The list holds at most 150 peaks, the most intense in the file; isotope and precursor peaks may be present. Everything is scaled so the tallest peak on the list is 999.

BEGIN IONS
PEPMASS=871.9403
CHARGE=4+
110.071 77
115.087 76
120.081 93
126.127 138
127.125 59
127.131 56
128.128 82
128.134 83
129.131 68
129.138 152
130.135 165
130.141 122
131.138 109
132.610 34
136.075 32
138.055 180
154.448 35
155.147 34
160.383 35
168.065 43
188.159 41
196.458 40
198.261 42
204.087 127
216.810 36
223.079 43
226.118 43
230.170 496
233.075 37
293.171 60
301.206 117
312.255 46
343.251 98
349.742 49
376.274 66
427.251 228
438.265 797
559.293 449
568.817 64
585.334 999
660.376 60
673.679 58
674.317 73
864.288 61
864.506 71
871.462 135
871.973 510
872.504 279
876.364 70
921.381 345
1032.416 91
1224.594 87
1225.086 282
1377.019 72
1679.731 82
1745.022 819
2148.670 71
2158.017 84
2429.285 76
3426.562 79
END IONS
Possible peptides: {"[+229.1629]-AHFPLGANPFLERPQSFISPQSC[+57.0215]DAQGQR": "good, 90%"}
Modified residues: a TMT 6/10/11-plex tag on the N-terminus and carbamidomethylation on C23
Molecular formula: C151[13C]4H235N44[15N]O45S
Backbone bonds with an ion: 7 of 28
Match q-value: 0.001
Protein's organism: Homo sapiens
Observed mass: 3483.732 Da
Order taken from the database: P4-N8, P9-Q21, S22-C23, A25-R29
Fragment ions:
m/z 110.07: imm. H
m/z 120.08: imm. F
m/z 126.13: reporter ion
m/z 127.13: reporter ion
m/z 127.13: reporter ion
m/z 128.13: reporter ion
m/z 128.13: reporter ion
m/z 129.13: reporter ion
m/z 129.14: reporter ion
m/z 130.14: reporter ion
m/z 130.14: reporter ion
m/z 131.14: reporter ion
m/z 226.12: int(PQ)
m/z 230.17: tag ion
m/z 293.17: b3++
m/z 301.21: b1
m/z 438.27: b2
m/z 559.29: y5
m/z 585.33: b3
m/z 674.32: y6
m/z 921.38: y8
m/z 1032.42: y9-NH3
m/z 1224.59: y21++

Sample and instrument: The analysed material came from Homo sapiens. The protein sample was treated with trypsin for digestion. Instrument used: Q Exactive. Fragments with a clear isotope pattern were recalculated as singly charged ions.